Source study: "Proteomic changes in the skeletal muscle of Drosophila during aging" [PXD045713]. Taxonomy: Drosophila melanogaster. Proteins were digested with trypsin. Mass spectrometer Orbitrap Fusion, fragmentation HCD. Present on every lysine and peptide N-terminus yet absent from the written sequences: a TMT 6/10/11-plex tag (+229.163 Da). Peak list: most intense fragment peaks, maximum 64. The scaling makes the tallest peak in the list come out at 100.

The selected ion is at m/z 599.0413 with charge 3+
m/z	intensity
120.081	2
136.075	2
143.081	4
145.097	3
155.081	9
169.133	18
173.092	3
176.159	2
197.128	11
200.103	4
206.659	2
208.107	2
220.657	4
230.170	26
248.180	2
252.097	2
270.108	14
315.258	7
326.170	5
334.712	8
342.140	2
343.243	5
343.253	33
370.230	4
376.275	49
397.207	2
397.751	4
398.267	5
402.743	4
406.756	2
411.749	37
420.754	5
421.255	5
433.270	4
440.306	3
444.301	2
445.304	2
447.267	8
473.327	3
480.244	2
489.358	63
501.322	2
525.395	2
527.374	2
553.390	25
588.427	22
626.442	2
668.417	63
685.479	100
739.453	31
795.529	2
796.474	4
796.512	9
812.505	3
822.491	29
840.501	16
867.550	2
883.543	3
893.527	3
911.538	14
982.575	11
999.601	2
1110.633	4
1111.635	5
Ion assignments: 376.28 = y1 +K | 489.36 = y2 +I | 588.43 = y3 +V | 685.48 = y4 +P | 343.24 = y4^2 | 343.25 = b1 +L | 440.31 = b2 +P | 553.39 = b3 +L | 668.42 = b4 +D | 739.45 = b5 +A | 840.50 = b6 +T | 911.54 = b7 +A | 982.58 = b8 +A | 1110.63 = b9 +Q | 796.51 = y5-NH3 | 867.55 = y6-NH3 | 822.49 = b6-H2O | 893.53 = b7-H2O | 315.26 = a1 | 525.40 = a3 | 812.51 = a6 | 883.54 = a7 | 143.08 = internal AA | 145.10 = internal AT-CO | 155.08 = internal AT-H2O | 169.13 = internal PV-CO | 173.09 = internal AT | 197.13 = internal PV | 200.10 = internal AQ | 326.17 = internal PLD | 397.21 = internal PLDA | 230.17 = cleaved tag | 1111.64 = b9 M+1
Leading candidate: LPLDATAAQPVIK - 99%
PTMs: only the fixed ones
Theoretical neutral mass: 1794.1021 Da
Bonds covered: 12 of 12
Source protein: Proteasome assembly chaperone 1 (PSMG1, Q9VNI4)
Protein positions: 198-210
Neutral mass: 1794.102 Da